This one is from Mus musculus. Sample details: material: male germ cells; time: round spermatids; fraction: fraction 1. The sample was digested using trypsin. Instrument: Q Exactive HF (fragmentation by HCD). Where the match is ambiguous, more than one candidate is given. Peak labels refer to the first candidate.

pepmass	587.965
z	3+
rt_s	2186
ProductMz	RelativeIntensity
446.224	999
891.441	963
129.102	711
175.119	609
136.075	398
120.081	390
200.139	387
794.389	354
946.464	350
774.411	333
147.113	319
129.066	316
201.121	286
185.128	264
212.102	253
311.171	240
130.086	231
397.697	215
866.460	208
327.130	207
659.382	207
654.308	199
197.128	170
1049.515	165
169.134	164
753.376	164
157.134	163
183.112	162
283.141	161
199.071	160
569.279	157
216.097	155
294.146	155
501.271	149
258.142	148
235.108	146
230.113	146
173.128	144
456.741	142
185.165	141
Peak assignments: 175.119 y(1), 569.279 y(4), 794.389 y(6), 397.697 y(6)(2+), 891.441 y(7), 446.224 y(7)(2+), 1049.515 y(9), 129.066 b(2), 327.130 b(4)-H2O, 230.113 a(3)
Best hit: GAESILAASAPPQHQER
Reliability: strong
PTMs: none
Backbone bonds with an ion: 6 of 16
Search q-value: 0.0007
Source protein: Ataxin-2-like protein (Atxn2l, Q7TQH0)
Location: 72-88
Taxon: Mus musculus
Precursor neutral mass: 1760.873 Da
Order not fixed by the main ion series: G1-A2, E3-A8, S9-A10, P12-Q13, H14-E16